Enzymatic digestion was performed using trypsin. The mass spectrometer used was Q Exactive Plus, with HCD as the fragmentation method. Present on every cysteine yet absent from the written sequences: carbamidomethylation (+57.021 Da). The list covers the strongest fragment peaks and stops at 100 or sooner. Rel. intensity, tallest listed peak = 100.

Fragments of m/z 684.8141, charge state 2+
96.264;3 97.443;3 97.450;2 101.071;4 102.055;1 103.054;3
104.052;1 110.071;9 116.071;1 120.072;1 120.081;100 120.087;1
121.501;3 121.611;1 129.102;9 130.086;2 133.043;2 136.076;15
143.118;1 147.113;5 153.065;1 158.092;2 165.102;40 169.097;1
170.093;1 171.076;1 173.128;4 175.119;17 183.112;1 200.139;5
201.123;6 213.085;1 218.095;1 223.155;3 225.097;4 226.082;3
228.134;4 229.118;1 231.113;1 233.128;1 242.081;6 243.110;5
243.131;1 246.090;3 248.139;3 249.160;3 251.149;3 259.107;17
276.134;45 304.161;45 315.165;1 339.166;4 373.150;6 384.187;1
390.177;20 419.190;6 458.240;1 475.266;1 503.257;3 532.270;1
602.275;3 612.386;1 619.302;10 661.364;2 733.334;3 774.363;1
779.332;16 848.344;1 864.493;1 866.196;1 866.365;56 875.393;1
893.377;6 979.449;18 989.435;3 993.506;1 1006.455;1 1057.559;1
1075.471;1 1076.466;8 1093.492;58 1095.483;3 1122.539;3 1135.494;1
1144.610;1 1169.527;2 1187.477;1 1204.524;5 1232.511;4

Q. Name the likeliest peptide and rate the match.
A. FQNLSCSLDER - confident, 99%

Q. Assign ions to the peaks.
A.
| m/z | ion |
|---|---|
| 101.071 | imm Q |
| 102.055 | imm E |
| 120.081 | imm F |
| 133.043 | imm C(cam) |
| 158.092 | y1-17 |
| 173.128 | internal LS-28 |
| 175.119 | y1 |
| 183.112 | internal LS-18 |
| 200.139 | internal NL-28 |
| 201.123 | internal LS |
| 228.134 | internal NL |
| 229.118 | internal LD |
| 243.110 | internal QN |
| 248.139 | a2 |
| 259.107 | b2-17 |
| 276.134 | b2 |
| 304.161 | y2 |
| 315.165 | internal NLS |
| 373.150 | b3-17 |
| 390.177 | b3 |
| 419.190 | y3 |
| 475.266 | a4 |
| 503.257 | b4 |
| 532.270 | y4 |
| 602.275 | y5-17 |
| 619.302 | y5 |
| 779.332 | y6 |
| 866.365 | y7 |
| 979.449 | y8 |
| 1076.466 | y9-17 |
| 1093.492 | y9 |
| 1204.524 | y10-17 |

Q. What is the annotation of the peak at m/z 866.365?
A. Ion: y7. m/z: 866.365. Corresponds to the last 7 residues (SCSLDER), charge 1+.